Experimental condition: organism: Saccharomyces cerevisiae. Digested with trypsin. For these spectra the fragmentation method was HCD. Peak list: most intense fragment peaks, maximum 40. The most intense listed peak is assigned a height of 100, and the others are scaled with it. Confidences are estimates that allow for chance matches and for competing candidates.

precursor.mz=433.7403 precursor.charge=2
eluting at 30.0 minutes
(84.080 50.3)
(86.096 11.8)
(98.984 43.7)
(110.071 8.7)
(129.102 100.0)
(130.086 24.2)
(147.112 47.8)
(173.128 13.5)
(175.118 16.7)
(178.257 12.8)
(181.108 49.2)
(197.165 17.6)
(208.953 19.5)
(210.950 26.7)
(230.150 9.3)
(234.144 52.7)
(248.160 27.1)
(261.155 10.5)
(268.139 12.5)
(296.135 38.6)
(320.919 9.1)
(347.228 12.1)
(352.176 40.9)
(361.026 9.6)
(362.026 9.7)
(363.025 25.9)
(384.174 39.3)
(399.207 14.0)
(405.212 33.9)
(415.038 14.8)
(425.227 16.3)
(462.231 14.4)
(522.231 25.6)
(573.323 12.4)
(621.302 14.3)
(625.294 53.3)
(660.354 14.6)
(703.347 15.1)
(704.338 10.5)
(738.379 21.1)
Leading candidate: KIYSNNK (0.99)
Modifications: none
Calculated monoisotopic mass: 865.4658 Da
Cleavages seen: 5 of 6
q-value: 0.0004
Observed mass: 865.466 Da
Matched peaks: y1+ +K 147.11, y2+ +N 261.16, y4+ +SN 462.23, y5+ +Y 625.29, y6+ +I 738.38, y1-H2O+ 129.10, y1-NH3+ 130.09, b6-NH3+ 703.35, b6-NH3++ 352.18, precursor-NH3++ 425.23, immonium K-NH3 84.08, immonium L/I 86.10